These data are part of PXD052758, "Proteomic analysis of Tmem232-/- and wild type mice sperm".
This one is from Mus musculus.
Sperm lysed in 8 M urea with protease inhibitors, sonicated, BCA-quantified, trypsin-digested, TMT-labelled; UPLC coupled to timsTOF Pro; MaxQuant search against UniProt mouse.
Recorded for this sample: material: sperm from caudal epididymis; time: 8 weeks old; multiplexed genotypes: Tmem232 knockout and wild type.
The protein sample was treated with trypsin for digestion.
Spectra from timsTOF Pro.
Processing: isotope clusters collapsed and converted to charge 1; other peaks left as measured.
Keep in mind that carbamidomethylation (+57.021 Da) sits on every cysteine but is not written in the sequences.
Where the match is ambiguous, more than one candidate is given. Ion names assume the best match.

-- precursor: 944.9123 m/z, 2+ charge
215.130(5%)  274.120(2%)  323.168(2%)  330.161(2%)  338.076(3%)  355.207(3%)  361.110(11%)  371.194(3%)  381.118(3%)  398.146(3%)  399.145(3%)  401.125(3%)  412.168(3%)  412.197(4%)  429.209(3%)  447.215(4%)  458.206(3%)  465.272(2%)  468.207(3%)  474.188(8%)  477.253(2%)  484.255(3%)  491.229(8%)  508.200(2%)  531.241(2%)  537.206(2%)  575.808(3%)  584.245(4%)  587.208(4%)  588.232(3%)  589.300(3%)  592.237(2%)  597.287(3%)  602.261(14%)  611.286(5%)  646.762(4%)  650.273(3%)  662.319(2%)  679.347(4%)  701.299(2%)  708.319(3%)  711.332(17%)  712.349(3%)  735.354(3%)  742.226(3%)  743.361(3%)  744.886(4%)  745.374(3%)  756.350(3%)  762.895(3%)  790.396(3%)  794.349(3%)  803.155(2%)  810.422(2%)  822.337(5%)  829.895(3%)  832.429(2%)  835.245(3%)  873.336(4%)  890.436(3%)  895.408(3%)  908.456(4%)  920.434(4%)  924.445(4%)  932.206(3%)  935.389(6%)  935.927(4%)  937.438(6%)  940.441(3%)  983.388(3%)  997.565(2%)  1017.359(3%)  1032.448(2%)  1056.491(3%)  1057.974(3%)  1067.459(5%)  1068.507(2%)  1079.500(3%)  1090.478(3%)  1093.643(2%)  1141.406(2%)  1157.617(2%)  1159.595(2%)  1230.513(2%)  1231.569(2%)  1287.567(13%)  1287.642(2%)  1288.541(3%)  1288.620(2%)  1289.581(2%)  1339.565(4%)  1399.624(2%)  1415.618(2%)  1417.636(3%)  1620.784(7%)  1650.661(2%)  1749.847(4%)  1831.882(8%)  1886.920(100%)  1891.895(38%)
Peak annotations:
y(4): 447.215
y(6) +TY: 711.332
y(11): 1287.567
y(12) +Q: 1415.618
y(12)++: 708.319
b(3) +CAE: 361.110
b(5) +LQ: 602.261
b(7) +GY: 822.337
y(4)-H2O: 429.209
y(8)-NH3: 890.436
y(13)-NH3++: 756.350
b(5)-H2O: 584.245
a(7): 794.349
p-H2O++: 935.927
Best candidate: CAELQGYCPVTYQDGK - 90%
Mods: only the fixed ones
Chemical formula: C80H121N21O28S2
Share of listed intensity explained: 18%
Cleavages seen: 6 of 15
Protein's organism: Mus musculus
Order not fixed by the main ion series: C1-E3, G6-Y7, C8-V10, T11-Y12, Q13-K16